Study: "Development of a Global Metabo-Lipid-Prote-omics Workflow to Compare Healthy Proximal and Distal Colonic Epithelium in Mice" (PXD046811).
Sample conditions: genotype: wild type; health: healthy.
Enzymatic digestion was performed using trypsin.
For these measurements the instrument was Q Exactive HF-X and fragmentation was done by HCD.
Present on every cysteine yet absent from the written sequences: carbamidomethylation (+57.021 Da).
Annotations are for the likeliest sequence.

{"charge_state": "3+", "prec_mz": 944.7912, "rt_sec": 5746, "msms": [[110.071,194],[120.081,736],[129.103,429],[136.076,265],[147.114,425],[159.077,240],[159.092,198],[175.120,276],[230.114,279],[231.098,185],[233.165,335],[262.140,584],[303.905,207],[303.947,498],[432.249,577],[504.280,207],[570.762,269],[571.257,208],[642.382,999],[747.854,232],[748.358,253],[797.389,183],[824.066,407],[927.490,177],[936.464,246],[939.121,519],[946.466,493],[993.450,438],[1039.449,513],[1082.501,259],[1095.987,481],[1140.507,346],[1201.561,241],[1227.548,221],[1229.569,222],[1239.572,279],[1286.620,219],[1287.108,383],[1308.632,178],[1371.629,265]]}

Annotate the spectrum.
  642.382 y6
  120.081 immonium F
  262.140 y2
  432.249 y4
  939.121 parent-17^3
  1039.449 b18^2
  1095.987 b19^2
  993.450 b8
  129.103 y1-18
  147.114 y1
  1140.507 b9
  1239.572 b10
  570.762 b9^2
  748.358 y14^2 M+1
  747.854 y14^2
  1229.569 b22^2
  504.280 y9^2
  110.071 immonium H
  797.389 y15^2
  1308.632 y12

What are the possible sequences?
TFDCRDVVFVVGEGEDHDIPIGIDK - 0.99